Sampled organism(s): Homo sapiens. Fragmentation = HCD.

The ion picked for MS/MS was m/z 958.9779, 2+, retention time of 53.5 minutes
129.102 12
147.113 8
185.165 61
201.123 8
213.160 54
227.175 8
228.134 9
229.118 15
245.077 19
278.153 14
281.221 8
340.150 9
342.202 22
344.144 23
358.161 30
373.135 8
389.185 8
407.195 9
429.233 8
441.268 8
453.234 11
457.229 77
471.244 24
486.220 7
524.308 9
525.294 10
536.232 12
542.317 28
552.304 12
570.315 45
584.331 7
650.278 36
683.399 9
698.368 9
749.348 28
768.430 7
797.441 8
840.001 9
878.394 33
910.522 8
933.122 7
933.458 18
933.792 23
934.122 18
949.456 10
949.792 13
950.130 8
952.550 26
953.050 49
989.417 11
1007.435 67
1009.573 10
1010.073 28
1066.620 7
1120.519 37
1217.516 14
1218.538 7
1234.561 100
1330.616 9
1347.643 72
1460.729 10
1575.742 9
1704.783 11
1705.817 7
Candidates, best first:
1. LVEDIINLEEVNEEMK: confident
Elemental formula: C82H137N19O31S | Theoretical neutral mass: 1915.9449 Da | Mass error: -1.9 ppm | Cleavages seen: 14 of 15 | Protein match: Ribosome-recycling factor, mitochondrial (MRRF, Q96E11) | Residues: 78-93 | Measured neutral mass: 1915.941 Da
What each peak is:
129.102 12 y1-H2O
147.113 8 y1
185.165 61 a2
201.123 8 VE-CO internal
213.160 54 b2
227.175 8 II internal
228.134 9 IN internal
229.118 15 VE internal
245.077 19 ED internal
278.153 14 y2
281.221 8 ?
340.150 9 EDI-H2O internal
342.202 22 b3
344.144 23 VED internal
358.161 30 EDI internal
373.135 8 NEE internal
389.185 8 y3-H2O
407.195 9 y3
429.233 8 a4
441.268 8 ?
453.234 11 ?
457.229 77 b4
471.244 24 EDII internal
486.220 7 NLEE internal
524.308 9 ?
525.294 10 ?
536.232 12 y4
542.317 28 a5
552.304 12 b5-H2O
570.315 45 b5
584.331 7 ?
650.278 36 y5
683.399 9 b6
698.368 9 ?
749.348 28 y6
768.430 7 ?
797.441 8 b7
840.001 9 ?
878.394 33 y7
910.522 8 b8
933.122 7 ?
933.458 18 ?
933.792 23 ?
934.122 18 ?
949.456 10 ?
949.792 13 ?
950.130 8 ?
952.550 26 ?
953.050 49 ?
989.417 11 y8-H2O
1007.435 67 y8
1009.573 10 ?
1010.073 28 ?
1066.620 7 ?
1120.519 37 y9
1217.516 14 ?
1218.538 7 ?
1234.561 100 y10
1330.616 9 y11-NH3
1347.643 72 y11
1460.729 10 y12
1575.742 9 y13
1704.783 11 y14
1705.817 7 ?